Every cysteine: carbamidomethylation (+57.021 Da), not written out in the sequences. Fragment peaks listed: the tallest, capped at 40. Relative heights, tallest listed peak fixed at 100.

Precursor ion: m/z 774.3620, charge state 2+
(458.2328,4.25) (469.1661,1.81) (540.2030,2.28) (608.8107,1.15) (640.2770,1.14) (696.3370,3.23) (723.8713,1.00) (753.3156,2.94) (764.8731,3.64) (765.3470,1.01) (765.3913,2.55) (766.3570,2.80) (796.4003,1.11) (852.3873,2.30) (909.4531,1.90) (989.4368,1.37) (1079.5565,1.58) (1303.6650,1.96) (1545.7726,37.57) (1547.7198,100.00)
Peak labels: 458.2328 is y4, 469.1661 is b4, 540.2030 is b5, 608.8107 is y11++, 696.3370 is y6, 753.3156 is b7, 765.3470 is prec-H2O++, 852.3873 is b8, 909.4531 is y8, 989.4368 is b9, 1079.5565 is y10, 1303.6650 is y12, 1547.7198 is prec
Proposed peptides:
1) DESHAVNVHTPEGR [very likely]
Molecular formula: C63H98N22O24
Calculated mass: 1546.7124 Da
Precursor error: -1.9 ppm
Bond coverage: 9 of 13
Order not fixed by the main ion series: D1-E2, P11-R14

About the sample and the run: Origin (species): Caulobacter vibrioides NA1000. Sample conditions: strain: NA1000; medium: PYE. Proteins were digested with trypsin. MS instrument: timsTOF Pro.